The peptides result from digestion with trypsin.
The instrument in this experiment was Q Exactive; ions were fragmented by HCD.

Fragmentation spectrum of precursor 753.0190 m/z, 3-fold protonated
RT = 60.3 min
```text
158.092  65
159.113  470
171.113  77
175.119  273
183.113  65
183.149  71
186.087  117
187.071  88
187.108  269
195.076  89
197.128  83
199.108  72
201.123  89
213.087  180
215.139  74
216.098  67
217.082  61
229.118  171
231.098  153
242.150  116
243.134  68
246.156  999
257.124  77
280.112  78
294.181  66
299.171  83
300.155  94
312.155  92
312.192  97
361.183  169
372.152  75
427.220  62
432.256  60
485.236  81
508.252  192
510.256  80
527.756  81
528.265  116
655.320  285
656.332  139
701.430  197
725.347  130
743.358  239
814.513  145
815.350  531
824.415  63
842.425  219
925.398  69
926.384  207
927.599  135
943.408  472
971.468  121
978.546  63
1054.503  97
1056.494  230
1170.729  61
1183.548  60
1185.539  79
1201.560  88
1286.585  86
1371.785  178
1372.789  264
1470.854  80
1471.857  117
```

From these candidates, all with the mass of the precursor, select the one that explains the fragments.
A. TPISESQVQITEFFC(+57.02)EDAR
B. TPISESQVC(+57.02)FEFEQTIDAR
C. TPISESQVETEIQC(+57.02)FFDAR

C - TPISESQVETEIQC(+57.02)FFDAR.

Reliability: 0.99
Identified fragments: y2 at 246.156, y6 at 815.350, y7 at 943.408, y5 at 655.320, y1 at 175.119, b7 at 743.358, y8 at 1056.494, b8 at 842.425, y7-NH3 at 926.384, y4 at 508.252, internal-ET-H2O at 213.087, internal-VE at 229.118, y3 at 361.183, internal-ET at 231.098, b7-H2O at 725.347, b9 at 971.468, internal-IQ at 242.150, b5 at 528.265, b3 at 312.192, b10-H2O at 1054.503, internal-IS at 201.123, internal-DA at 187.071, b11 at 1201.560, y10 at 1286.585, b5-H2O at 510.256, y9 at 1185.539, a2 at 171.113, internal-EI-CO at 215.139, b2 at 199.108, y7-H2O at 925.398, internal-EI at 243.134, internal-SQ at 216.098, b3-H2O at 294.181, y1-NH3 at 158.092, internal-IS-H2O at 183.113, b8-H2O at 824.415, internal-PISE at 427.220, internal-SE at 217.082, b11-H2O at 1183.548